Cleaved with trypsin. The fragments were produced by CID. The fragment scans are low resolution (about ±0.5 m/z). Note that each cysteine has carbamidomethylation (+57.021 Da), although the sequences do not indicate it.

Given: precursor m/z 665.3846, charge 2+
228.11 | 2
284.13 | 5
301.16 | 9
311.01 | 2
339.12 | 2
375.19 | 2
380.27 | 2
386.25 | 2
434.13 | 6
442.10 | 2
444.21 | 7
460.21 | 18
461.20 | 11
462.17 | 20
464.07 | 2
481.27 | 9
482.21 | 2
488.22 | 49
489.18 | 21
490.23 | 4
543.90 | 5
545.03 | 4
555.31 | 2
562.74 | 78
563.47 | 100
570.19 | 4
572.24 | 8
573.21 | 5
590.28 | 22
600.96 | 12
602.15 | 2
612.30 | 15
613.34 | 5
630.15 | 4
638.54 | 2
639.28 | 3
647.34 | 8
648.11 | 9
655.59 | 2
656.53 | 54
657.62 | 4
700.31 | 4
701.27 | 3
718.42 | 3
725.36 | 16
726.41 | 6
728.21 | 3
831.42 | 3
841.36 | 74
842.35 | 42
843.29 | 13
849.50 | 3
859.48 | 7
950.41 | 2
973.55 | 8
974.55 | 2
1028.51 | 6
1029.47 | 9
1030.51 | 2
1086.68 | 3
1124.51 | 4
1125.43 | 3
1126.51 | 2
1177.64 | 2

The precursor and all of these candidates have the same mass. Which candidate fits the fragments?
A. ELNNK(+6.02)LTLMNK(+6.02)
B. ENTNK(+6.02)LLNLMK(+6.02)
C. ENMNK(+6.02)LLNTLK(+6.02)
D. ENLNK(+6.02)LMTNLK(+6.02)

(D)
The b and y ion matches total 8 for A, 5 for B, 10 for C and 13 for D.

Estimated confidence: 99%
Marked peaks:
- 339.12: b(3)-H2O
- 380.27: y(3)
- 481.27: y(4)
- 482.21: y(4) isotope
- 543.90: y(9)++
- 600.96: y(10)++
- 612.30: y(5)
- 613.34: y(5) isotope
- 656.53: p-H2O++
- 700.31: b(6)-H2O
- 718.42: b(6)
- 725.36: y(6)
- 726.41: y(6) isotope
- 831.42: b(7)-H2O
- 849.50: b(7)
- 859.48: y(7)
- 950.41: b(8)
- 973.55: y(8)
- 974.55: y(8) isotope
- 1086.68: y(9)
- 1177.64: b(10)